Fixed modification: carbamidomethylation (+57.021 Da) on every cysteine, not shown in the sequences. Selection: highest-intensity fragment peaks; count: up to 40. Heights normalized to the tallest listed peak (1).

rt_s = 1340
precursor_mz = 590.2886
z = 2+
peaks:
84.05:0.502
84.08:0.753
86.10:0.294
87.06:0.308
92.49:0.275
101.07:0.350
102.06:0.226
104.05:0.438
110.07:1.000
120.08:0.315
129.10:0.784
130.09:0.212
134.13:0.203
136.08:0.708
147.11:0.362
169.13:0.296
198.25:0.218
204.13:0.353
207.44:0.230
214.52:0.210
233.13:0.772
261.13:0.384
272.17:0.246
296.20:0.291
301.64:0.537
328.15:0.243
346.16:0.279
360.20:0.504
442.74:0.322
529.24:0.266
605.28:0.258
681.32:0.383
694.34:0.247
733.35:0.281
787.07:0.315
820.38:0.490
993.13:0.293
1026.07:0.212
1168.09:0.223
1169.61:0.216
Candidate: M[Oxidation]LVSGAASGQDK
Confidence: probable
Monoisotopic mass: 1178.5601 Da | Species: Dicentrarchus labrax | Neutral mass: 1178.563 Da | Stretches of unproven order: M1-L2, S4-A6, A7-S8, G9-D11
Annotated peaks: 129.10 [y1-H2O]; 233.13 [a2]; 84.08 [immonium K-NH3]; 360.20 [b3]; 84.05 [immonium Q-NH3]; 820.38 [y9]; 104.05 [immonium M]; 261.13 [b2]; 147.11 [y1]; 101.07 [immonium Q]; 86.10 [immonium L/I]; 296.20 [b3-CH4SO]; 733.35 [b8]; 605.28 [y6]; 130.09 [y1-NH3]

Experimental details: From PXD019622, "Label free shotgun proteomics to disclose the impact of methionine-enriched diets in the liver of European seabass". The specimen is from Dicentrarchus labrax. Sample conditions: material: liver; time: 85 days of feeding. Proteins were proteolysed with trypsin. The spectra were recorded on Q Exactive.